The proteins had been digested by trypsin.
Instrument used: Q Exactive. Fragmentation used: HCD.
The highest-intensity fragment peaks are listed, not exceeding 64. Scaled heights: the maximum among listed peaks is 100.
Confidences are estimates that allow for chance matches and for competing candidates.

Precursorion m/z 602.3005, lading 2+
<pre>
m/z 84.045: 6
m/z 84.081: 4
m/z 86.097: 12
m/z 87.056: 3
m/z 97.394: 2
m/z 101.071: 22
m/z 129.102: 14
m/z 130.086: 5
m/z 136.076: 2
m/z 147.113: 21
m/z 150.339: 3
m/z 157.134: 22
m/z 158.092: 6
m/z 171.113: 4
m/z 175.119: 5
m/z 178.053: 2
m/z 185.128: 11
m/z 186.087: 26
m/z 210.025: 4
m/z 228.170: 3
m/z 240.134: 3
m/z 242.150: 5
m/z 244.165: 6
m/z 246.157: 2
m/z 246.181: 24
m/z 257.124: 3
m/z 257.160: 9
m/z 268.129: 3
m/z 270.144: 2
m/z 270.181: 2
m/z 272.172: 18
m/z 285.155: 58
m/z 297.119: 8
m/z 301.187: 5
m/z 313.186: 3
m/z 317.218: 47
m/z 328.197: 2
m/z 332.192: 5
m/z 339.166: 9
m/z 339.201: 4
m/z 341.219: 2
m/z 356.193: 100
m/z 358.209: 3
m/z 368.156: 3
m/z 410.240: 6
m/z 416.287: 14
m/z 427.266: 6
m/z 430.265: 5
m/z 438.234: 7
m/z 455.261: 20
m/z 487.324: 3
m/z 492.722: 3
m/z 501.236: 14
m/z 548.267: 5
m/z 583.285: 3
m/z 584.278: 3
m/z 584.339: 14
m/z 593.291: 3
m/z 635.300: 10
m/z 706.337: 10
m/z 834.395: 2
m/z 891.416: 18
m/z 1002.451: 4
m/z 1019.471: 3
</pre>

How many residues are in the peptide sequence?
The peptide has 12 residues.

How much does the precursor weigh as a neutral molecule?
1202.586 Da, calculated as (m/z − 1.00728) × 2.

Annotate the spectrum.
147.113 is y1, 332.192 is y3, 548.267 is y5, 635.300 is y6, 706.337 is y7, 834.395 is y8, 891.416 is y9, 1019.471 is y10, 185.128 is b2, 313.186 is b3, 129.102 is y1-H2O, 130.086 is y1-NH3, 1002.451 is y10-NH3, 501.236 is y10-H2O²⁺, 157.134 is a2, 593.291 is precursor-H2O²⁺, 257.124 is GQA internal, 84.045 is imm. E-H2O, 84.081 is imm. K-NH3, 86.097 is imm. L/I, 87.056 is imm. N, 101.071 is imm. Q

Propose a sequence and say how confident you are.
  ALQGQASSENAK (prob. 99%)

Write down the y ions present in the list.
y1, y3, y5, y6, y7, y8, y9 and y10.

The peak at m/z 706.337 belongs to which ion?
The ion observed at m/z 706.337 is y7. It represents the last 7 residues (ASSENAK), charge 1+.